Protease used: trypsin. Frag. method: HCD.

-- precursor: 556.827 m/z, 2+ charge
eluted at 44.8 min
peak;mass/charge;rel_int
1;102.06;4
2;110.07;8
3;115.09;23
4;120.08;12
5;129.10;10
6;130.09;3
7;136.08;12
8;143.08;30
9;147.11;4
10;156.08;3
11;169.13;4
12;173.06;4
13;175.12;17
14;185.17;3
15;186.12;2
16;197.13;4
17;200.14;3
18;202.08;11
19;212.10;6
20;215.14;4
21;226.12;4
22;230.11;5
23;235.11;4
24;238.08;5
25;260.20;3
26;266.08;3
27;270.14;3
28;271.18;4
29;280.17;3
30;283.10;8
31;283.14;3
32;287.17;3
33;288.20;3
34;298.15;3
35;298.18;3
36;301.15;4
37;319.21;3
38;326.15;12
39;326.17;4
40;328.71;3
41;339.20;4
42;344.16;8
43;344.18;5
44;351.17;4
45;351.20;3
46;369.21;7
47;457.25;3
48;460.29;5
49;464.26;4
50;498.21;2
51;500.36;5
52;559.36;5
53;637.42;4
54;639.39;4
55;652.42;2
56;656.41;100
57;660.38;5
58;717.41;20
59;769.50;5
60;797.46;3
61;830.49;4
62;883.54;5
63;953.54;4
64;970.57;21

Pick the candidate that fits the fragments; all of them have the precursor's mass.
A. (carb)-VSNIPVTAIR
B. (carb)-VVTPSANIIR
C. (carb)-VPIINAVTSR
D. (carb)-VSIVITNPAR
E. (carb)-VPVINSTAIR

(A)
Matched fragment ions of the b and y series: 13 for A, 4 for B, 3 for C, 7 for D and 6 for E.

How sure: 99%
Assignments: 115.09 = a(1); 143.08 = b(1); 169.13 = int PV-CO; 175.12 = y(1); 197.13 = int PV; 202.08 = int SN; 212.10 = b(2)-H2O; 230.11 = b(2); 271.18 = y(2)-NH3; 280.17 = int PVT-H2O; 288.20 = y(2); 298.18 = int PVT; 326.15 = b(3)-H2O; 328.71 = y(6)++; 344.16 = b(3); 369.21 = int PVTA; 457.25 = b(4); 460.29 = y(4); 559.36 = y(5); 639.39 = y(6)-NH3; 656.41 = y(6); 769.50 = y(7); 883.54 = y(8); 953.54 = y(9)-NH3; 970.57 = y(9)